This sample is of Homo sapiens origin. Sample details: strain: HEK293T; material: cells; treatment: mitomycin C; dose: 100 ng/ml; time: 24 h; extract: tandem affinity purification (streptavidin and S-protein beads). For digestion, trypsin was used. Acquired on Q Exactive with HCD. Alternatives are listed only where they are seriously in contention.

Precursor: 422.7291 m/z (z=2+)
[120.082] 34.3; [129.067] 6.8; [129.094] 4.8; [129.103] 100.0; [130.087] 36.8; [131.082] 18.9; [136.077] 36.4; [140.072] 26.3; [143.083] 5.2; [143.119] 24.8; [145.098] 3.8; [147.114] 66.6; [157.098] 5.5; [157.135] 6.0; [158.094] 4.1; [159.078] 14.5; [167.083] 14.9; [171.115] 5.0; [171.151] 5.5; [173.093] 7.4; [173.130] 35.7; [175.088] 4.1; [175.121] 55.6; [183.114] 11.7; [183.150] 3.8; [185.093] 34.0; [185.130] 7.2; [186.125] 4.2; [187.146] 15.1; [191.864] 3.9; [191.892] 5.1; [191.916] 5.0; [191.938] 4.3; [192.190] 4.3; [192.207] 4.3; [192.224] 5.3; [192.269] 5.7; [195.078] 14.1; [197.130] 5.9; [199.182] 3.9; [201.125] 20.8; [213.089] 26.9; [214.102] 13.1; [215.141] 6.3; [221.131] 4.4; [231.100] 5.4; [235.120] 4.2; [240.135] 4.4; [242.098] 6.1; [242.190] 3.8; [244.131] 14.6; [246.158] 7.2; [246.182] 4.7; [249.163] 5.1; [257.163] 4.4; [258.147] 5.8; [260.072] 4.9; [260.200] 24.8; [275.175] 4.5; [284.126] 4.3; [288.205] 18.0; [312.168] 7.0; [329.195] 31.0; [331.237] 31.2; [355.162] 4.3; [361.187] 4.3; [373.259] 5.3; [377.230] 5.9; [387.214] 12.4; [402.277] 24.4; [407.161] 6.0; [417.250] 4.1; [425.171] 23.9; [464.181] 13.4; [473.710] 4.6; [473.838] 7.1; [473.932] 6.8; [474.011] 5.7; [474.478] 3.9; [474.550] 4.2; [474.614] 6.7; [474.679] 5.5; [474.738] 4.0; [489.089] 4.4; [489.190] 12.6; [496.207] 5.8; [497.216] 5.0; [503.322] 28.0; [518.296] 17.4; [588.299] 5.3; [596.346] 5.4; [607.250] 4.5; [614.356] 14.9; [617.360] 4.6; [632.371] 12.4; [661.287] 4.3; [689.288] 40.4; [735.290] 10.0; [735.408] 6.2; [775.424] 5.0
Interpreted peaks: 147.11: y1 +K, 260.20: y2 +L, 331.24: y3 +A, 402.28: y4 +A, 503.32: y5 +T, 632.37: y6 +E, 213.09: b2 +[Gln->pyro-Glu]-QT, 129.10: y1-18, 130.09: y1-17, 242.19: y2-18, 614.36: y6-18, 195.08: b2-18, 425.17: b4-18, 496.21: b5-18, 185.09: a2, 244.13: internal TAA
ID: [Gln->pyro-Glu]-QTETAALK, probability 99%
Modified residues: cyclisation to pyroglutamate on the N-terminus
Calculated mass: 843.4338 Da
Error: +11.6 ppm
Matched intensity: 37%
Protein's organism: Homo sapiens
Measured neutral mass: 843.444 Da